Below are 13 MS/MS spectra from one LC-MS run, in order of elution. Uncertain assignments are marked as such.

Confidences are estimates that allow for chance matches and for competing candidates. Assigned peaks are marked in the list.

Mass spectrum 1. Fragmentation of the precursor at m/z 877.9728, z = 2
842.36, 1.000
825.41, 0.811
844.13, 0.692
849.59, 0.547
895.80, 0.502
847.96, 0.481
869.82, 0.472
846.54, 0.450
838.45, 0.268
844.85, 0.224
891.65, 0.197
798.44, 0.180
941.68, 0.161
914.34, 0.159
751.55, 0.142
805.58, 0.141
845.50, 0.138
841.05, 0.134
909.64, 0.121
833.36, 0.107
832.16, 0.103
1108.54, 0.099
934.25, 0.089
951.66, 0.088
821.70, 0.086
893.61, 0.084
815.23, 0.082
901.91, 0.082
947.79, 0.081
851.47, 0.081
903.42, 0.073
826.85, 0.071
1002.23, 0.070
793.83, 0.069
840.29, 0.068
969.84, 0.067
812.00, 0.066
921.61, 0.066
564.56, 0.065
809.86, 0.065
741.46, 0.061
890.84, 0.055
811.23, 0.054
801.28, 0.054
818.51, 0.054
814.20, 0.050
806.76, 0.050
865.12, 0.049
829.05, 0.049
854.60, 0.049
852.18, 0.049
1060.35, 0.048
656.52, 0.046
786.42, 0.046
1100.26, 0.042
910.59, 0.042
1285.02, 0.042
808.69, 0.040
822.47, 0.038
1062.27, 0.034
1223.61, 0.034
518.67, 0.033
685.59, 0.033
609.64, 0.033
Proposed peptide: not identified

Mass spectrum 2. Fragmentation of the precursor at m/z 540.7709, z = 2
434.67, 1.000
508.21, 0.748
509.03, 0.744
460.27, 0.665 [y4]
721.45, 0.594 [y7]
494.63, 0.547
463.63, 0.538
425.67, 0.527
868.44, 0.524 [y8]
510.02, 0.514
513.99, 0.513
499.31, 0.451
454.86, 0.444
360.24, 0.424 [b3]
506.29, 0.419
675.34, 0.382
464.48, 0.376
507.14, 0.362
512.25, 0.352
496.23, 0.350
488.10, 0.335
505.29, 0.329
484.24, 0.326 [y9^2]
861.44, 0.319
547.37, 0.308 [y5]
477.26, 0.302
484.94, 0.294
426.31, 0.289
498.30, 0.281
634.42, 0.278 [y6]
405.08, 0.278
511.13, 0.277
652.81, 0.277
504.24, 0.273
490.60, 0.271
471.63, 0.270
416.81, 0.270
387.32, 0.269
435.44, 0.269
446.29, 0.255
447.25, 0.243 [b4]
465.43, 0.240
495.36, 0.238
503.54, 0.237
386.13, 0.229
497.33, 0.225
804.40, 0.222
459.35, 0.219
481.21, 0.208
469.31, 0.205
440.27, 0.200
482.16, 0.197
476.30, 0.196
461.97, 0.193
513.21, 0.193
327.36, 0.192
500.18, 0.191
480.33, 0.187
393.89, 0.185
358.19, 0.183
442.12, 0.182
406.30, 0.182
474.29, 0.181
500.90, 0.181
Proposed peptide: LVM[Oxidation]SSSPSTR (fairly high, 90%)
Bond coverage: 6 of 9

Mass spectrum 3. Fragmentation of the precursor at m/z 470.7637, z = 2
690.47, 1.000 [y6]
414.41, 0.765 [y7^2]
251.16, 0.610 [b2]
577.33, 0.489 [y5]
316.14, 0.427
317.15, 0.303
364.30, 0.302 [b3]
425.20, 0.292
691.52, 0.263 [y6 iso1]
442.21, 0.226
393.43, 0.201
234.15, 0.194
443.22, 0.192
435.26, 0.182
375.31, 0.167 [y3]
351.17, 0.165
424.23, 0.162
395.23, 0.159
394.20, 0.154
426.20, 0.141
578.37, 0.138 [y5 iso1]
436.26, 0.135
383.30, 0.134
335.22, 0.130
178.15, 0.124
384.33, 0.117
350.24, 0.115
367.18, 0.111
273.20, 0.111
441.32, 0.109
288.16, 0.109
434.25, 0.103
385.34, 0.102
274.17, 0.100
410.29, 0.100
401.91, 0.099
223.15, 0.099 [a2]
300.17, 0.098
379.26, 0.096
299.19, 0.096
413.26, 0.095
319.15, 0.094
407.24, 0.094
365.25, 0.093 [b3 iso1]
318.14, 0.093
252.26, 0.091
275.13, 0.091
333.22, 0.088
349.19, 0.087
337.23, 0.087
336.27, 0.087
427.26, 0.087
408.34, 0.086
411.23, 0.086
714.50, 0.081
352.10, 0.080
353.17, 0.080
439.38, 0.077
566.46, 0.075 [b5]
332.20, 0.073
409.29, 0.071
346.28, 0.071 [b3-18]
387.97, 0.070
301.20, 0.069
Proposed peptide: LHLSDTVR (fairly high, 90%)
Bond coverage: 4 of 7

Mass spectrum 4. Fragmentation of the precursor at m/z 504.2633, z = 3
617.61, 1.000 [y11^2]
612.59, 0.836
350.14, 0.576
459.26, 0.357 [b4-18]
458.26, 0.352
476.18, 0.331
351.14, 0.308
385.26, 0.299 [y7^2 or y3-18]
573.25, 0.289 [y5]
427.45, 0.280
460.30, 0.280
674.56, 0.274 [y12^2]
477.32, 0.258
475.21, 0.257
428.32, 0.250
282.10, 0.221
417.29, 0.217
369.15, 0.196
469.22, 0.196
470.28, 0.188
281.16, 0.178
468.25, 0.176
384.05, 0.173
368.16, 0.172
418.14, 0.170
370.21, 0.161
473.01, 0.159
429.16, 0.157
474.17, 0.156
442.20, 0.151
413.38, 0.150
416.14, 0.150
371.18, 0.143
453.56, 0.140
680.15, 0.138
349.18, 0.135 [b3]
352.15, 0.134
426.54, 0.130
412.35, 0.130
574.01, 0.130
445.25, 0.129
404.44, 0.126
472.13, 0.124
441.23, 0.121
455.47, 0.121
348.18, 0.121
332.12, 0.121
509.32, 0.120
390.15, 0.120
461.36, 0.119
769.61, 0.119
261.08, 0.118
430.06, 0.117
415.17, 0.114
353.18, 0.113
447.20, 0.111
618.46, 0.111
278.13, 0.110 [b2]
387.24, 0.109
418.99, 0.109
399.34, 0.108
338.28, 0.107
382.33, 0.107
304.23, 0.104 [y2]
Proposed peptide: YNAQQHPVVAVER (fairly high, 90%)
Bond coverage: 5 of 12

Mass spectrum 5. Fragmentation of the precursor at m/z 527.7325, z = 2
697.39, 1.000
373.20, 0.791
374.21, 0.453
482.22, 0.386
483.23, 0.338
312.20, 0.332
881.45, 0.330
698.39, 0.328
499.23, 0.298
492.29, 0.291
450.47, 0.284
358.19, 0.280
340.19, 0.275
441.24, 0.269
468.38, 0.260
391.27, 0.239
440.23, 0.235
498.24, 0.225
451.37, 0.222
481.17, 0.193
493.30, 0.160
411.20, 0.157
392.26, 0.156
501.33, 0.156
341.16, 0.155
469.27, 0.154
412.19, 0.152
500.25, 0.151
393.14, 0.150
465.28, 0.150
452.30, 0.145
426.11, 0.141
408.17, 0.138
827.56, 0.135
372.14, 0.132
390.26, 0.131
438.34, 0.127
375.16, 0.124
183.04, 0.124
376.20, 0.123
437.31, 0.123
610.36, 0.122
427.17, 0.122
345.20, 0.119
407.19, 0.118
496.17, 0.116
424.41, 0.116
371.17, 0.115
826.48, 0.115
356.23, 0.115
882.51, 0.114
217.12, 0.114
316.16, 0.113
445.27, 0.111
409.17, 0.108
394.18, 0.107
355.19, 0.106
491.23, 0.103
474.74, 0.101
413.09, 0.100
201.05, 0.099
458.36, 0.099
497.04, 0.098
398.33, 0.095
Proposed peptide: no confident match

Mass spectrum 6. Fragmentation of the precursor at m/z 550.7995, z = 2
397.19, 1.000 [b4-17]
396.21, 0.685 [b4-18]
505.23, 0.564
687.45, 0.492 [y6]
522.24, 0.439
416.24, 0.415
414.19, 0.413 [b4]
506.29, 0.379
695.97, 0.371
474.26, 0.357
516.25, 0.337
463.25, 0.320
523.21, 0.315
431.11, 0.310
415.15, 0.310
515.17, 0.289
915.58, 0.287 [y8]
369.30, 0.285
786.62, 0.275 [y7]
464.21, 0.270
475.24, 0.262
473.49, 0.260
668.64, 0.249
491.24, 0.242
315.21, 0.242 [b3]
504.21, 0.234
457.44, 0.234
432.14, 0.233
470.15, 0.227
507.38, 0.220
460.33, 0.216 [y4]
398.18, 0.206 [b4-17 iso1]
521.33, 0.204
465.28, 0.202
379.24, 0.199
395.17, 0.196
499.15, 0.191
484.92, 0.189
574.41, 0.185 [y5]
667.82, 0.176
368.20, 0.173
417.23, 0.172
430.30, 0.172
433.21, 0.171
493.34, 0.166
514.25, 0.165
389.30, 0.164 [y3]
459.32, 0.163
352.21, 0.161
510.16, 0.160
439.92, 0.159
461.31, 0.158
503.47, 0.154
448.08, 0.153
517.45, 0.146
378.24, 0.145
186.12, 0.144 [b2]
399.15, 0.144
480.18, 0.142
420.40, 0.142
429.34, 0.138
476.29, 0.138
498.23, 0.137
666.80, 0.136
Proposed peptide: NAEVINAELK (fairly high, 90%)
Bond coverage: 6 of 9

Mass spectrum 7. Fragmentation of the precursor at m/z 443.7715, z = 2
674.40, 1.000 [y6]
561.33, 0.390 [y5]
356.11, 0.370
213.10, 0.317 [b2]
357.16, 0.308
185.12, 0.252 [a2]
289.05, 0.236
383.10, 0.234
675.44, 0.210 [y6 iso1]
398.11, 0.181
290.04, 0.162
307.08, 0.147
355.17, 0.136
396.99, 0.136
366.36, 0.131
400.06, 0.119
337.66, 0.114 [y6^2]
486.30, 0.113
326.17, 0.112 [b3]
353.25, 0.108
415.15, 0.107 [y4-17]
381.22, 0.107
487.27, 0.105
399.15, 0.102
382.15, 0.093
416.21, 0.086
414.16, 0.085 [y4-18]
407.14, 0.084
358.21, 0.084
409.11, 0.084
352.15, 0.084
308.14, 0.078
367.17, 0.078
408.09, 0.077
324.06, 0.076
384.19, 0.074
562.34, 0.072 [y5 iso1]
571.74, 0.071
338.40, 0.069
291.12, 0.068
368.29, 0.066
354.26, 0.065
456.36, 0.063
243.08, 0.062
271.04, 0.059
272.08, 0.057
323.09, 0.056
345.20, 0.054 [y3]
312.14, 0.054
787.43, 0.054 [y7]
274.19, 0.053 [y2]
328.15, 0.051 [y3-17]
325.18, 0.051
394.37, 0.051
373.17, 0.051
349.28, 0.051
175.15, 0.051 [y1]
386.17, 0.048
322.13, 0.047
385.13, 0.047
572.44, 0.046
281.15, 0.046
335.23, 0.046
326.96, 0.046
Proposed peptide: VLLESAVR (medium, 80%); or anything else (very low, 20%)

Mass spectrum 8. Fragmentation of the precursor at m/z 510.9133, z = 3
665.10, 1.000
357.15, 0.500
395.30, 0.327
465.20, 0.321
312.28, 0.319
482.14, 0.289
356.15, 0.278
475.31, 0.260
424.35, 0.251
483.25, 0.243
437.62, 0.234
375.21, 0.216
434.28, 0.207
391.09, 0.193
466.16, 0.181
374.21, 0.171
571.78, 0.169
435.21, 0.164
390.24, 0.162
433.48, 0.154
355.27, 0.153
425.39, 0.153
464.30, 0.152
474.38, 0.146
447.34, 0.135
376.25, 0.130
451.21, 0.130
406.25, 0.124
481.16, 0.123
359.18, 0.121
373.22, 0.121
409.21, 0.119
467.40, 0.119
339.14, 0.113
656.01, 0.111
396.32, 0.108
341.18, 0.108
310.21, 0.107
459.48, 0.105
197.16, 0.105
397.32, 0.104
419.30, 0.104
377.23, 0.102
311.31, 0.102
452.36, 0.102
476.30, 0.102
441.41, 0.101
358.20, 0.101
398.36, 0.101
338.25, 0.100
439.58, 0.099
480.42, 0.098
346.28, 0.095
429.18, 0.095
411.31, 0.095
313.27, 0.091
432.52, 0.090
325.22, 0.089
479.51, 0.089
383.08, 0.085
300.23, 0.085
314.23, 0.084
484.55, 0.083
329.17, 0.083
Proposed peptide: not identified

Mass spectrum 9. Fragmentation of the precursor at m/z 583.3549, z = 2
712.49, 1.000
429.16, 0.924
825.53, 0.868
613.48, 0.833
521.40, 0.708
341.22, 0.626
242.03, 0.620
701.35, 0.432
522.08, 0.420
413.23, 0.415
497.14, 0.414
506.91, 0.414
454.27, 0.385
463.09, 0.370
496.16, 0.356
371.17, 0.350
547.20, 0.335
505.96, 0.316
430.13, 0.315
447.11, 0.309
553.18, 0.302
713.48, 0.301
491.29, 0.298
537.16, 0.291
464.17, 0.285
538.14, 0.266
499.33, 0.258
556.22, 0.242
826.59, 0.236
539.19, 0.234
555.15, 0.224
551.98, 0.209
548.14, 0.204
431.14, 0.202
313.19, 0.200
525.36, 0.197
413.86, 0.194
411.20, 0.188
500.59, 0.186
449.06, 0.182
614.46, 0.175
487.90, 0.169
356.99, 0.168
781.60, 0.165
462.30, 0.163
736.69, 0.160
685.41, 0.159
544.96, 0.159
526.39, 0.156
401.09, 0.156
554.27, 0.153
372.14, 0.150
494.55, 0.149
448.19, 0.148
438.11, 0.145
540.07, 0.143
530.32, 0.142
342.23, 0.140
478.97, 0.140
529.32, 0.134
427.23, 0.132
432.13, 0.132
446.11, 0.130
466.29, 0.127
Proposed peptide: no peptide assigned

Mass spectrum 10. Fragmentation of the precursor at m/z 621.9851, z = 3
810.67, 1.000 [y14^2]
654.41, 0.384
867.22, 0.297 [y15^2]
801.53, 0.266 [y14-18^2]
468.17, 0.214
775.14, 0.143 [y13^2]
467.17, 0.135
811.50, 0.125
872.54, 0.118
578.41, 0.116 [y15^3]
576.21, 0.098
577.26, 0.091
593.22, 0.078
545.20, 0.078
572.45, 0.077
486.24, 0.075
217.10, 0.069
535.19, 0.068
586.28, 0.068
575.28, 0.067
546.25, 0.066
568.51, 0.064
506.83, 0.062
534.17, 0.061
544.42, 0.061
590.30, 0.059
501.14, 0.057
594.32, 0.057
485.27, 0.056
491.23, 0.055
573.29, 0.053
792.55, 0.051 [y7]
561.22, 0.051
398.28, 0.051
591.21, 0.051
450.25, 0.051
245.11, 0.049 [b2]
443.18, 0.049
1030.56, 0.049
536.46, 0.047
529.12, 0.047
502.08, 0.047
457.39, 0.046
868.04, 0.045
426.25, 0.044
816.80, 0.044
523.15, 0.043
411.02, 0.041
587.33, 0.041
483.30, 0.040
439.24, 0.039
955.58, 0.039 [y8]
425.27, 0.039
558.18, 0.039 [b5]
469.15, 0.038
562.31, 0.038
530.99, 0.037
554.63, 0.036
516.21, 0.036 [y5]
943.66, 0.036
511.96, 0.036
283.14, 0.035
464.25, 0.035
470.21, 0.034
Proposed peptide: MLANQTHIYYINAPSK (low, 50%); or anything else (low, 50%)

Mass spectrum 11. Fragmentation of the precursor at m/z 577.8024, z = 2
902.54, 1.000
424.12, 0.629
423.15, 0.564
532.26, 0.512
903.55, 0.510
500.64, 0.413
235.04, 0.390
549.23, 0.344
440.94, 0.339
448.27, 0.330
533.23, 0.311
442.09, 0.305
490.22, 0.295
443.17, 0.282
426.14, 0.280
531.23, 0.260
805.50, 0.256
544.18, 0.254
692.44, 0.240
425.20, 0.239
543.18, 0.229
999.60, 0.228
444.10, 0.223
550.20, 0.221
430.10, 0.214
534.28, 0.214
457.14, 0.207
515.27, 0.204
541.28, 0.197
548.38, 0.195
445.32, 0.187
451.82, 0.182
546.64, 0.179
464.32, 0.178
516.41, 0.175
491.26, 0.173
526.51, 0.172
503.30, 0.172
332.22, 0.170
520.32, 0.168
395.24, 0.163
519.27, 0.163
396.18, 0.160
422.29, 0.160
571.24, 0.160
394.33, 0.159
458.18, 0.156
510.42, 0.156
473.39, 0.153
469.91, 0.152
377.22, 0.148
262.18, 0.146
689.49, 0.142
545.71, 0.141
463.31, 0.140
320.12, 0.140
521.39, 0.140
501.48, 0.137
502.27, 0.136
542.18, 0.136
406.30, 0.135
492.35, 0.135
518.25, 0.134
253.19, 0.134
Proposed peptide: none found

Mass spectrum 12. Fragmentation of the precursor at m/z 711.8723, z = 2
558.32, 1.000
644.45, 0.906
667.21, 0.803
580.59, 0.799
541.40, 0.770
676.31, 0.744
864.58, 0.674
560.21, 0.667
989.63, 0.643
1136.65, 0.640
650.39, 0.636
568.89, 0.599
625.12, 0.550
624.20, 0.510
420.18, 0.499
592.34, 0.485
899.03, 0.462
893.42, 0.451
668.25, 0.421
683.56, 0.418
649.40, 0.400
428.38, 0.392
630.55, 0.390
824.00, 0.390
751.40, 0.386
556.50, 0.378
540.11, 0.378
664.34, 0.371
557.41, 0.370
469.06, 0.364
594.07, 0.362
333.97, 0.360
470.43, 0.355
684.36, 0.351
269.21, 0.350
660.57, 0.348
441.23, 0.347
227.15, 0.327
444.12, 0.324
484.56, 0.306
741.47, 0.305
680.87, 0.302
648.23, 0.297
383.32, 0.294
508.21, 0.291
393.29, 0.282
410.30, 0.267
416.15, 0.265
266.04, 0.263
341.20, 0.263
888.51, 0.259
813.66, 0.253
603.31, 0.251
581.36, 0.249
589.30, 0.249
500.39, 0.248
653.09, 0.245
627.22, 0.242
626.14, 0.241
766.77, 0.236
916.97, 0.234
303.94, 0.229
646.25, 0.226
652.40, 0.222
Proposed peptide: no reliable match

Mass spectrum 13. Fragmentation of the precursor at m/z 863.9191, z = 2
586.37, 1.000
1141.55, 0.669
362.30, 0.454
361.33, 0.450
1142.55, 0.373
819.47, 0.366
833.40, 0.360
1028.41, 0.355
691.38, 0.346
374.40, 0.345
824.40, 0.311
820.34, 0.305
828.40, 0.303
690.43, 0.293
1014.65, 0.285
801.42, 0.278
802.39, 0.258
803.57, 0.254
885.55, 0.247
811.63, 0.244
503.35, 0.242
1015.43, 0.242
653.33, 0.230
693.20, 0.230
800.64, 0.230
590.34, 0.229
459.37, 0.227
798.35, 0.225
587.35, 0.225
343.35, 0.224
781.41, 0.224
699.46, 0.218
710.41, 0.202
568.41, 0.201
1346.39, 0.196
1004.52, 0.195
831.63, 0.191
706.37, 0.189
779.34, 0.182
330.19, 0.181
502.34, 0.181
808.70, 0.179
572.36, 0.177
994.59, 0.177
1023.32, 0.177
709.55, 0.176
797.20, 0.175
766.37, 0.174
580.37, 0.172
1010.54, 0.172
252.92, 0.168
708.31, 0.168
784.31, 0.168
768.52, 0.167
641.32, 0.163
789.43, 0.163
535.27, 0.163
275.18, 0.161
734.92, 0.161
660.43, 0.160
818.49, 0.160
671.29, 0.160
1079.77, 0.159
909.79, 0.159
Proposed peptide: unknown

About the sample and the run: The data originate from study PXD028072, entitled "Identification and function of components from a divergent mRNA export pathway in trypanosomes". organism=Trypanosoma cruzi Dm28c. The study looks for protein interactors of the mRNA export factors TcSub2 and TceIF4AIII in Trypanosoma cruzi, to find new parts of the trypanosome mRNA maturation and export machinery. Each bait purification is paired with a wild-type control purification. Sample details: strain: Dm28c; genotype: wild type. Protein digestion was performed with trypsin. Spectra from LTQ Orbitrap XL ETD. Expect fragment mass errors of up to 0.5 m/z.